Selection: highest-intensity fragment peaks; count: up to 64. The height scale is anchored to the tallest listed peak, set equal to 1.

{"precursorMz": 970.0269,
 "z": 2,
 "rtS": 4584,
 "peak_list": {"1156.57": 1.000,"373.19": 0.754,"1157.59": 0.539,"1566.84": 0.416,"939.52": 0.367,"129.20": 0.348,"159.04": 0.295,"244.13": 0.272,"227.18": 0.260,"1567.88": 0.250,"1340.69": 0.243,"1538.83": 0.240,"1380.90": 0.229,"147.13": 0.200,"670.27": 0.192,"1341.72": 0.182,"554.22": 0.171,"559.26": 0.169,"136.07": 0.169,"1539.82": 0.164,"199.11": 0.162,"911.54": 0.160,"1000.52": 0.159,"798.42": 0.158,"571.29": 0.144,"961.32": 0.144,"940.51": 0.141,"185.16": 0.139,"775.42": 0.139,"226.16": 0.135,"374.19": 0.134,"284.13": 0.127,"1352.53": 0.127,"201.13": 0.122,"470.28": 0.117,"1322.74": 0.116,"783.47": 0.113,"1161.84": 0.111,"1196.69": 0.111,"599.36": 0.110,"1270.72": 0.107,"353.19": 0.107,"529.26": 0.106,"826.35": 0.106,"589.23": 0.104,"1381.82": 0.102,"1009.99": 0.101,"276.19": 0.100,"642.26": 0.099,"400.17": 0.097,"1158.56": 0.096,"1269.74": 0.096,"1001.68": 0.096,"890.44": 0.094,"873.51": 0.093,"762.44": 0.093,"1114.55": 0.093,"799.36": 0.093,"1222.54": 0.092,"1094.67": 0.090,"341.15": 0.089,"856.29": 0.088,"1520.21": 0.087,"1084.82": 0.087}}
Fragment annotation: a1 = 129.20, y1 = 147.13, imm W = 159.04, y2 = 276.19, b3 = 341.15, y3 = 373.19, y3 M+1 = 374.19, b4 = 470.28, y4 = 559.26, y12^2+ = 642.26, a7 or y7-H2O = 798.42, b7 or y15-H2O^2+ = 826.35, a8 = 911.54, b8 = 939.52, b8 M+1 = 940.51, p-H2O^2+ = 961.32, y9 = 1000.52, y9 M+1 = 1001.68, b13 = 1380.90, b13 M+1 = 1381.82, a14 = 1538.83, b14 = 1566.84, b14 M+1 = 1567.88
Interpretation: RLAEWVAIPSVSAWPEK
Confidence: almost certain, 99%
Mods: none
Chemical formula: C91H139N23O24
Precursor mass error: +1.5 ppm
Matched intensity: 43%
Bond coverage: 8 of 16
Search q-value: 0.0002
Residues the ladder does not order: R1-A3, V6-I8, P9-A13

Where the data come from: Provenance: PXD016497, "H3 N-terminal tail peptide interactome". Source species: Xenopus laevis. Experimental condition: material: egg extract; extract: biotinylated H3.3 N-terminal tail peptide pull-down, streptavidin beads. Proteins were subjected to digestion with trypsin. MS/MS on Orbitrap Fusion, fragmentation by HCD. The fragment scans are low resolution (about ±0.5 m/z).